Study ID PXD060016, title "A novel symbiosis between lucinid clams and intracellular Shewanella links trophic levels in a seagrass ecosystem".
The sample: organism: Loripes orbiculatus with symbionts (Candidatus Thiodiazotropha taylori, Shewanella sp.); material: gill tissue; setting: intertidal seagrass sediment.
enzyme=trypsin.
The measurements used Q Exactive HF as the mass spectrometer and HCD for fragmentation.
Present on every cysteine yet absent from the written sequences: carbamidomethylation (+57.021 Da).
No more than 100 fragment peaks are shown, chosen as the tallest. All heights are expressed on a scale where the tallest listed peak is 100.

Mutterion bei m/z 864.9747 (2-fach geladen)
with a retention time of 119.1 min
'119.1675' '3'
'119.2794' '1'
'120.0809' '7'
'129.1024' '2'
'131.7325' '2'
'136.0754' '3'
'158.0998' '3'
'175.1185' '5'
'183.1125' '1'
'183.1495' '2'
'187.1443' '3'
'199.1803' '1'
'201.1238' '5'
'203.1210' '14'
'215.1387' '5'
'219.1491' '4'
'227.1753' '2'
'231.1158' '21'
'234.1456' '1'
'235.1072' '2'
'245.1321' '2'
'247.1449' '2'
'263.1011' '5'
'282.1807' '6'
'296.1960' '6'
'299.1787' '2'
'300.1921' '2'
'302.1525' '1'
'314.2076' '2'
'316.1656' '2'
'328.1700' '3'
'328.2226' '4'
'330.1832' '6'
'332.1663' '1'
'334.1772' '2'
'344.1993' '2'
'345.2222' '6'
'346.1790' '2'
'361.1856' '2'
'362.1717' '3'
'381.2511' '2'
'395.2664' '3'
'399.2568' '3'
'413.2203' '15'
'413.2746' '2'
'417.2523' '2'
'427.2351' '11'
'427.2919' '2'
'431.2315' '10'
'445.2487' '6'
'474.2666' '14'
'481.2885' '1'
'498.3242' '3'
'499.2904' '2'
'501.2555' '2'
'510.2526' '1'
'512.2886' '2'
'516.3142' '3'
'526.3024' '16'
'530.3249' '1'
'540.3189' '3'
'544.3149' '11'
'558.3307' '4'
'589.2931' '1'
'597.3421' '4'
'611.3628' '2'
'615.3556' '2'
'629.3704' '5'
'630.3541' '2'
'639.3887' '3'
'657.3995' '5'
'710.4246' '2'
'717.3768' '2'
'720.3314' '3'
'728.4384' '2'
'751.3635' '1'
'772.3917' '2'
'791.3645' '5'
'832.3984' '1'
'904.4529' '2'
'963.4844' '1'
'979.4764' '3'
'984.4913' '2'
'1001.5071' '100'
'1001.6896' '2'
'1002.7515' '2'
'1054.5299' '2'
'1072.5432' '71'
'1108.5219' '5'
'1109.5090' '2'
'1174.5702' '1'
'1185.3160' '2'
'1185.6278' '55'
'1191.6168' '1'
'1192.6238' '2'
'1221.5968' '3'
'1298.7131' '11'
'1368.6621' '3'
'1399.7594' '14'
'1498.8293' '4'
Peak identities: 175.1185 (y1) | 345.2222 (y3) | 474.2666 (y4) | 589.2931 (y5) | 720.3314 (y6) | 791.3645 (y7) | 904.4529 (y8) | 1001.5071 (y9) | 501.2555 (y9(2+)) | 1072.5432 (y10) | 1185.6278 (y11) | 1298.7131 (y12) | 1399.7594 (y13) | 1498.8293 (y14) | 231.1158 (b2) | 330.1832 (b3) | 431.2315 (b4) | 544.3149 (b5) | 657.3995 (b6) | 728.4384 (b7) | 1054.5299 (y10-H2O) | 413.2203 (b4-H2O) | 526.3024 (b5-H2O) | 639.3887 (b6-H2O) | 710.4246 (b7-H2O) | 203.1210 (a2) | 183.1125 (internal VT-H2O) | 187.1443 (internal TL-CO) | 199.1803 (internal LI-CO) | 201.1238 (internal VT) | 215.1387 (internal TL) | 227.1753 (internal LI) | 282.1807 (internal IAP) | 296.1960 (internal VTL-H2O) | 300.1921 (internal VVT) | 314.2076 (internal VTL) | 316.1656 (internal IAM) | 328.2226 (internal TLI) | 395.2664 (internal LIAP) | 399.2568 (internal TLIA) | 413.2746 (internal VVTL) | 427.2919 (internal VTLI)
Putative peptide: MVVTLIAPIAMDEGLR [99%]
PTMs: none
Elemental formula: C76H133N19O22S2
Mass error: +2.0 ppm
Intensity explained: 75%
Bonds covered: 13 of 15
Precursor neutral mass: 1727.935 Da